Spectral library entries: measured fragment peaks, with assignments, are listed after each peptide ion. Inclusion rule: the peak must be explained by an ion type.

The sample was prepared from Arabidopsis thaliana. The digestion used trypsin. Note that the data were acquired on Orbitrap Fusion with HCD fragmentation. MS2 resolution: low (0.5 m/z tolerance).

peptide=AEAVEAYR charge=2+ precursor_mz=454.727
201.06	60 "b2"
254.06	4 "b3-H2O"
272.12	25 "b3"
321.20	8 "y2-NH3"
338.14	6 "y2"
392.23	6 "y3-NH3"
409.22	24 "y3"
410.21	4 "y3 isotope"
520.28	8 "y4-H2O"
538.29	62 "y4"
539.33	19 "y4 isotope"
637.38	37 "y5"
638.36	18 "y5 isotope"
708.37	100 "y6"
709.31	45 "y6 isotope"
819.41	5 "y7-H2O"
837.32	6 "y7"
How sure: almost certain, 99%